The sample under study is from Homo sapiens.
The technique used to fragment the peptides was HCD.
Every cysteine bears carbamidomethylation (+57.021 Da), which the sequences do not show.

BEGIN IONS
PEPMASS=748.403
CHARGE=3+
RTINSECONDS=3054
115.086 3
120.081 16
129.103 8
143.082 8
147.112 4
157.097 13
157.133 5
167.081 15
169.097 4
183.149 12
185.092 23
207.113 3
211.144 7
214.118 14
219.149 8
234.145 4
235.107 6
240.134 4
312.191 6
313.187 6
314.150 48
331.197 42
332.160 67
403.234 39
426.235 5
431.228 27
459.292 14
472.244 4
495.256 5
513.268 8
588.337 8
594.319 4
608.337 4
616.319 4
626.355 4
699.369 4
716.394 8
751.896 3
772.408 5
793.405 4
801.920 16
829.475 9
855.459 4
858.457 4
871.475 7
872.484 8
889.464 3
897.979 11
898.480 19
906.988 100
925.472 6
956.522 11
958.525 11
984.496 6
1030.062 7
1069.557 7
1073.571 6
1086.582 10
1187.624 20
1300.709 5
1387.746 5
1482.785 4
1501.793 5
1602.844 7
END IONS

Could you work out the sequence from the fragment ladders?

The 3+ precursor at m/z 748.403 corresponds to a neutral mass of 2242.187 Da.

y fragments, read from the C-terminus, starting with one water and one proton (19.018):
y1 147.112: +128.094 = K
y2 234.145: +87.033 = S
y3 331.197: +97.052 = P
y4 459.292: +128.095 = K
y5 588.337: +129.045 = E
y6 716.394: +128.057 = Q
y7 829.475: +113.081 = L/I
y8 958.525: +129.050 = E
y9 1086.582: +128.057 = Q
y10 1187.624: +101.042 = T
y11 1300.709: +113.085 = L/I
y12 1387.746: +87.037 = S
y13 1501.793: +114.047 = N
y14 1602.844: +101.051 = T
Step from the final y ion to the whole peptide (MH+): 640.35 = a stretch that the mass alone does not identify

Here is the b series, read from the N-terminus and starting from a proton (1.007):
b2 185.092: +184.085 = a gap (could be P + S, in either order)
b3 332.160: +147.068 = F
b4 431.228: +99.068 = V

From b 431.228, y 1602.844 and the neutral mass: 210.13 = a gap (could be L/I + P, in either order)

What the steps support is {184.085}FV{210.13}TNSLTQELQEKPSK; they leave the rest open. Read L as L or I.

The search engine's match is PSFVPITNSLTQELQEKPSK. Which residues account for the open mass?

184.085: PS, 184.085 by calculation
210.13: PI, 210.137 by calculation
The peptide's calculated mass is 2242.185 Da.

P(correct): 99%
Matched peaks: 120.08 [imm F] | 129.10 [y1-H2O] | 147.11 [y1] | 157.10 [a2] | 167.08 [b2-H2O] | 183.15 [internal-PI-CO] | 185.09 [b2] | 207.11 [internal-SF-CO] | 211.14 [internal-PI] | 234.15 [y2] | 235.11 [internal-SF] | 312.19 [internal-PIT] | 313.19 [y3-H2O] | 314.15 [b3-H2O] | 331.20 [y3] | 332.16 [b3] | 403.23 [a4] | 426.24 [internal-PITN] | 431.23 [b4] | 459.29 [y4] | 513.27 [internal-PITNS] | 588.34 [y5] | 594.32 [y10 2+] | 626.36 [internal-PITNSL] | 699.37 [y6-NH3] | 716.39 [y6] | 793.41 [y14-NH3 2+] | 801.92 [y14 2+] | 829.48 [y7] | 858.46 [y15 2+] | 897.98 [y16-H2O 2+] | 898.48 [y16-NH3 2+] | 906.99 [y16 2+] | 925.47 [b9-H2O] | 956.52 [y17 2+] | 958.53 [y8] | 1030.06 [y18 2+] | 1069.56 [y9-NH3] | 1073.57 [y19 2+] | 1086.58 [y9] | 1187.62 [y10] | 1300.71 [y11] | 1387.75 [y12] | 1501.79 [y13] | 1602.84 [y14]